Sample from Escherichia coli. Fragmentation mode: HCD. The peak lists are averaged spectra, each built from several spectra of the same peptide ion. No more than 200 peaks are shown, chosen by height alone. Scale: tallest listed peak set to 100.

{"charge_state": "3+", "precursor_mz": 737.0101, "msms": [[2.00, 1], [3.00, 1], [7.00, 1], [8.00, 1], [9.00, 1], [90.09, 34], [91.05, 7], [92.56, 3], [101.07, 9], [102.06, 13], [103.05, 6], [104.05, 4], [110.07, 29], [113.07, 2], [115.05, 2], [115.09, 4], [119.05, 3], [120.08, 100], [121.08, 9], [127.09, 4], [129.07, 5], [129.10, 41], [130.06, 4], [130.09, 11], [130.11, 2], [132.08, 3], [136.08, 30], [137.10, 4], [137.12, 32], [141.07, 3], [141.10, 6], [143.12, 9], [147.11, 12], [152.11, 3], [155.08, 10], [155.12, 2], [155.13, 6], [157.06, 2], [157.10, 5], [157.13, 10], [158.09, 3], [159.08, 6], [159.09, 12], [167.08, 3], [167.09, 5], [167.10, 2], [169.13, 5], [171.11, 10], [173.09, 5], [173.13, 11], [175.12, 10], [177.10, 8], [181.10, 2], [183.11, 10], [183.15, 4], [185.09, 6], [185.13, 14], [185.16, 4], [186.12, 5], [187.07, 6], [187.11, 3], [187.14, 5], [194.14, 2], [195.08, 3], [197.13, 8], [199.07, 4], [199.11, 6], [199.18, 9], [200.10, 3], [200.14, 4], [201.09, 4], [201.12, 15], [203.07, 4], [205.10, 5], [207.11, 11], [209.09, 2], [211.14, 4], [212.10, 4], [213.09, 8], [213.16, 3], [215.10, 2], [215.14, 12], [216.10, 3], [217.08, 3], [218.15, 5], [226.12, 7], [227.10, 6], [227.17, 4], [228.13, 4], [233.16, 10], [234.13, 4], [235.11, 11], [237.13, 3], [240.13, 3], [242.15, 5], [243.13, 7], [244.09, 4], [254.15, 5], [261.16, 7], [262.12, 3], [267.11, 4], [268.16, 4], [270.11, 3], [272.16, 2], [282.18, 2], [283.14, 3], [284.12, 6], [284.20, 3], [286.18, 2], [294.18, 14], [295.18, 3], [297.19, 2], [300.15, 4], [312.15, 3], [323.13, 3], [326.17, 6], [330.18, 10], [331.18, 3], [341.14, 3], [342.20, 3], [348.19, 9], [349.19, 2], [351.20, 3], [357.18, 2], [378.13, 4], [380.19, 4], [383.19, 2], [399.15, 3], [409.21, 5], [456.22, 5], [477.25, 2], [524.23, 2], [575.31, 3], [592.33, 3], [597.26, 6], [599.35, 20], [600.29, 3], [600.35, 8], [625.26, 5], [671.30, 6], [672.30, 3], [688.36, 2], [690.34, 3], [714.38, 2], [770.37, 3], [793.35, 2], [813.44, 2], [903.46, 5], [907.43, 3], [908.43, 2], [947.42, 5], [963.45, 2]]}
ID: SDLDGHPAPGVAESWDNKDAK [probable]
Mods: none; Elemental formula: C94H141N27O35; Theoretical neutral mass: 2208.0083 Da; Bonds covered: 10 of 20; From protein: Periplasmic oligopeptide-binding protein OppA (oppA, P23843); Residues: 76-96; Order taken from the database: S1-D2, L3-H6, P7-A8, P9-G10, V11-E13, S14-W15, N17-K18
Peak annotations:
- 102.06: imm. E
- 110.07: imm. H
- 129.10: y1-H2O
- 130.09: y1-NH3
- 130.11: y1-H2O iso1
- 147.11: y1
- 159.09: imm. W
- 167.09: y3 2+
- 200.14: y2-H2O
- 201.12: y2-NH3
- 203.07: b2
- 218.15: y2
- 575.31: y5
- 597.26: a6
- 625.26: b6
- 690.34: y6
- 793.35: b8
- 947.42: b10
- 963.45: y8